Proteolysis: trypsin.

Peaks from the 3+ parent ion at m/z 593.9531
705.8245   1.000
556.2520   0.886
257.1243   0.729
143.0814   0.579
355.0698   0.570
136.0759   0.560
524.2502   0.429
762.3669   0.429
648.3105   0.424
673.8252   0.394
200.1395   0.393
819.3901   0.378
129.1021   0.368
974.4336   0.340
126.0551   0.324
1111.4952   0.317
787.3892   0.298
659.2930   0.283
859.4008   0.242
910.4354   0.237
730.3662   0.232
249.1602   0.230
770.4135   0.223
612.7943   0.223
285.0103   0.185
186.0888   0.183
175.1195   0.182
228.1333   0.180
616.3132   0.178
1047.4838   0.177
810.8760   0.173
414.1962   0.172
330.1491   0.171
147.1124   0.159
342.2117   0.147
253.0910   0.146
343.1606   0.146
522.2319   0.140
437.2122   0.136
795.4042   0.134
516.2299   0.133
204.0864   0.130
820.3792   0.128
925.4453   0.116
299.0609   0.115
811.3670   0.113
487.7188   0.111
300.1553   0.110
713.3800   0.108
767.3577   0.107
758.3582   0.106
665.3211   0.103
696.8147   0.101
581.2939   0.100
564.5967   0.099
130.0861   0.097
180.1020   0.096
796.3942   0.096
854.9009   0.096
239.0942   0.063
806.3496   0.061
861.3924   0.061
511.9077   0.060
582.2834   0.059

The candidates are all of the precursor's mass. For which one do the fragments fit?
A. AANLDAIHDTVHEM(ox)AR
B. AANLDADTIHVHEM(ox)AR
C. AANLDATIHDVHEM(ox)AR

AANLDAIHDTVHEM(ox)AR, listed as A.

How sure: secure, 99%
Matched peaks: 705.8245 [y(12)(2+)], 556.2520 [y(9)(2+)], 257.1243 [b(3)], 143.0814 [b(2)], 524.2502 [y(9)-64(2+)], 762.3669 [y(13)(2+)], 648.3105 [y(11)(2+)], 673.8252 [y(12)-64(2+)], 200.1395 [internal NL-28], 819.3901 [y(14)(2+)], 974.4336 [y(8)], 1111.4952 [y(9)], 787.3892 [y(14)-64(2+)], 659.2930 [y(5)], 859.4008 [y(7)], 910.4354 [y(8)-64], 730.3662 [y(13)-64(2+)], 612.7943 [y(10)(2+)], 186.0888 [internal AN], 175.1195 [y(1)], 228.1333 [internal NL], 616.3132 [y(11)-64(2+)], 810.8760 [y(14)-17(2+)], 414.1962 [internal ANLD], 330.1491 [y(5)(2+)], 253.0910 [internal HD], 343.1606 [internal NLD], 522.2319 [y(4)], 437.2122 [internal DAIH], 487.7188 [y(8)(2+)], 300.1553 [internal LDA], 758.3582 [y(6)], 696.8147 [y(12)-18(2+)], 854.9009 [y(15)(2+)]